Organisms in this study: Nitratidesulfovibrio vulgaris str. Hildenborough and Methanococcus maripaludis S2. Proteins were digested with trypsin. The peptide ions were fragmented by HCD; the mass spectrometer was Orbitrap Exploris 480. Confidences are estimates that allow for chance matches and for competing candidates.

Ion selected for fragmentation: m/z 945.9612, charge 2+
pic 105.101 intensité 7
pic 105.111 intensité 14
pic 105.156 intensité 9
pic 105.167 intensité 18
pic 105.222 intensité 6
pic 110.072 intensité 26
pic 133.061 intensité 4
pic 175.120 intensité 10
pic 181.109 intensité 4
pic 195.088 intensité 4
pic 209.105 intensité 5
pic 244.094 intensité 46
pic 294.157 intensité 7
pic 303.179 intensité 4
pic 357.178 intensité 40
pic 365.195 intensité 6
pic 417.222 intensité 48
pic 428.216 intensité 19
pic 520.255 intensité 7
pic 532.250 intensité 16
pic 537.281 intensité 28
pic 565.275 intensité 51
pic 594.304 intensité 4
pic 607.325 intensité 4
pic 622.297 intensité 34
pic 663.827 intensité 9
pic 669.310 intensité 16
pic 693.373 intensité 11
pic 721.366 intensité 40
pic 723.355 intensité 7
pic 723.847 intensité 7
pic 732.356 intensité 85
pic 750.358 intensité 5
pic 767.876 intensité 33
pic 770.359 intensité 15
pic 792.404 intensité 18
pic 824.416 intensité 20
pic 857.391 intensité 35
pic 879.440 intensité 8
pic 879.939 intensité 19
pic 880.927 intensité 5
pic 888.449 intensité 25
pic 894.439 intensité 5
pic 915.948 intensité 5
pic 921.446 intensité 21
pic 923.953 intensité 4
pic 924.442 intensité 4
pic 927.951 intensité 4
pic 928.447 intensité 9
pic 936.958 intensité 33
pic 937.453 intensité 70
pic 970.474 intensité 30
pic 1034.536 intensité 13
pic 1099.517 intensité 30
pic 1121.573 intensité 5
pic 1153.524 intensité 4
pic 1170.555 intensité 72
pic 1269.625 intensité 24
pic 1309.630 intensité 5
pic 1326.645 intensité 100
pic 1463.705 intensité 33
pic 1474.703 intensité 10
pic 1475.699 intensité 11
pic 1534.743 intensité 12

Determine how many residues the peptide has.
17 residues long.

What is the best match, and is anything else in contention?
{"DQLAHGVAELSTHDNQR": "99%"}

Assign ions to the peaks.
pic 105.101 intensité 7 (?)
pic 105.111 intensité 14 (?)
pic 105.156 intensité 9 (?)
pic 105.167 intensité 18 (?)
pic 105.222 intensité 6 (?)
pic 110.072 intensité 26 (Imm-H)
pic 133.061 intensité 4 (?)
pic 175.120 intensité 10 (y1+)
pic 181.109 intensité 4 (int(AH-CO))
pic 195.088 intensité 4 (int(HG))
pic 209.105 intensité 5 (int(AH))
pic 244.094 intensité 46 (b2+)
pic 294.157 intensité 7 (int(HGV))
pic 303.179 intensité 4 (y2+)
pic 357.178 intensité 40 (b3+)
pic 365.195 intensité 6 (int(AHGV))
pic 417.222 intensité 48 (y3+)
pic 428.216 intensité 19 (b4+)
pic 520.255 intensité 7 (?)
pic 532.250 intensité 16 (y4+)
pic 537.281 intensité 28 (a5+)
pic 565.275 intensité 51 (b5+)
pic 594.304 intensité 4 (a6+)
pic 607.325 intensité 4 (?)
pic 622.297 intensité 34 (b6+)
pic 663.827 intensité 9 (y12++)
pic 669.310 intensité 16 (y5+)
pic 693.373 intensité 11 (a7+)
pic 721.366 intensité 40 (b7+)
pic 723.355 intensité 7 (y13-H2O++)
pic 723.847 intensité 7 (y13-NH3++)
pic 732.356 intensité 85 (y13++)
pic 750.358 intensité 5 (?)
pic 767.876 intensité 33 (y14++)
pic 770.359 intensité 15 (y6+)
pic 792.404 intensité 18 (b8+)
pic 824.416 intensité 20 (y15++)
pic 857.391 intensité 35 (y7+)
pic 879.440 intensité 8 (y16-H2O++)
pic 879.939 intensité 19 (y16-NH3++)
pic 880.927 intensité 5 (?)
pic 888.449 intensité 25 (y16++)
pic 894.439 intensité 5 (?)
pic 915.948 intensité 5 (?)
pic 921.446 intensité 21 (b9+)
pic 923.953 intensité 4 (?)
pic 924.442 intensité 4 (?)
pic 927.951 intensité 4 (?)
pic 928.447 intensité 9 (?)
pic 936.958 intensité 33 (prec-H2O++)
pic 937.453 intensité 70 (prec-NH3++)
pic 970.474 intensité 30 (y8+)
pic 1034.536 intensité 13 (b10+)
pic 1099.517 intensité 30 (y9+)
pic 1121.573 intensité 5 (b11+)
pic 1153.524 intensité 4 (y10-NH3+)
pic 1170.555 intensité 72 (y10+)
pic 1269.625 intensité 24 (y11+)
pic 1309.630 intensité 5 (y12-NH3+)
pic 1326.645 intensité 100 (y12+)
pic 1463.705 intensité 33 (y13+)
pic 1474.703 intensité 10 (b14+)
pic 1475.699 intensité 11 (b14+ isotope)
pic 1534.743 intensité 12 (y14+)